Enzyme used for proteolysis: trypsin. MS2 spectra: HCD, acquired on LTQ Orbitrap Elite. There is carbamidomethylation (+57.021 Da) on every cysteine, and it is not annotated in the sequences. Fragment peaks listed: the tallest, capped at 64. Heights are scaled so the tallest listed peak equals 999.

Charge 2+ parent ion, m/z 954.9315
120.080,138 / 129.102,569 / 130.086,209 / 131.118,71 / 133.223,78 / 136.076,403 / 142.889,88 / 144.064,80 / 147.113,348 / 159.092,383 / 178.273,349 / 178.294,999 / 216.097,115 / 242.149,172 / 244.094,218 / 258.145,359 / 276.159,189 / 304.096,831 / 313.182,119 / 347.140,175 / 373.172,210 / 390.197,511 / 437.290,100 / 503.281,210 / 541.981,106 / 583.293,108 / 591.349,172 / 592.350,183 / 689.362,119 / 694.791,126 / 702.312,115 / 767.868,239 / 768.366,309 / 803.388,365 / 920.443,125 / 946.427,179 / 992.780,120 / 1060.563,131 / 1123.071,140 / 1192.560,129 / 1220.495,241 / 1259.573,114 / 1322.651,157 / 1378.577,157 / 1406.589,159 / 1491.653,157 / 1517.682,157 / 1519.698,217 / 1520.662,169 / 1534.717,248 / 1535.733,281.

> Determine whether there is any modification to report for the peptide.
No modification to report.

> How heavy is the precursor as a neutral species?
Evaluating 2 × (m/z − 1.00728) gives 1907.848 Da.

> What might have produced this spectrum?
MGDAPDFDRSQWLNEK, 99%

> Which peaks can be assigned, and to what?
147.11 y1; 276.16 y2; 390.20 y3; 503.28 y4; 689.36 y5; 1060.56 y8; 1322.65 y10; 1534.72 y12; 767.87 y12++; 803.39 y13++; 304.10 b3; 1220.50 b11; 1406.59 b12; 129.10 y1-H2O; 130.09 y1-NH3; 258.15 y2-H2O; 373.17 y3-NH3; 1517.68 y12-NH3; 694.79 b12-H2O++; 1378.58 a12; 946.43 precursor-NH3++; 216.10 internal SQ; 244.09 internal NE; 120.08 imm. F; 159.09 imm. W; 768.37 y12++ 13C; 1535.73 y12 13C

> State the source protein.
Glutathione S-transferase Mu 1 (Gstm1, P10649), residues 35 to 50; it is shared, with other genes numbering 1.

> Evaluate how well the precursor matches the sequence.
With a calculated m/z of 954.9309, the error comes to +0.6 ppm.

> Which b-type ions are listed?
b3, b11 and b12.